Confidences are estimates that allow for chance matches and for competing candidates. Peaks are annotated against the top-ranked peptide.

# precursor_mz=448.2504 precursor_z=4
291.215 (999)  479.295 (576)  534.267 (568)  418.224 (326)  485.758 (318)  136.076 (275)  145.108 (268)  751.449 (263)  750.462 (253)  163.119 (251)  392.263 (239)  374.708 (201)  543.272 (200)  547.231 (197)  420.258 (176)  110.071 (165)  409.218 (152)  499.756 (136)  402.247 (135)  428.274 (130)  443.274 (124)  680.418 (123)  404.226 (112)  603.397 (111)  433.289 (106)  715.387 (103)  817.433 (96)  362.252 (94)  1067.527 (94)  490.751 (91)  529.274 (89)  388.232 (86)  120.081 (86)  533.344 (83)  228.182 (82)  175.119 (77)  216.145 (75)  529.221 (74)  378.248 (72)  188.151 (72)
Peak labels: y1 at 291.215 | y2 at 392.263 | y3 at 479.295 | b4(2+) at 374.708 | b5(2+) at 418.224 | b6(2+) at 499.756 | b7(2+) at 543.272 | b5-18 at 817.433 | b5-18(2+) at 409.218 | b6-18(2+) at 490.751 | b7-18 at 1067.527 | b7-18(2+) at 534.267 | Imm-Y at 136.076 | whole tag at 145.108
Peptide candidates:
  (itraq4)-DK(itraq4)SESYSLISTK(itraq4) (0.99)
Elemental formula: C70[13C]9H132N17[15N]3O26; Calculated mass: 1788.9835 Da; Share of listed intensity explained: 55%; Cleavages seen: 7 of 11; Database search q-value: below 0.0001; Neutral mass: 1788.972 Da

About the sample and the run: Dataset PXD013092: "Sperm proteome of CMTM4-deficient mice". The sample derives from Mus musculus. Experimental condition: material: sperm; itraq mix: Cmtm4 knockout and wild type. Proteins were cut into peptides with trypsin. Run on Q Exactive.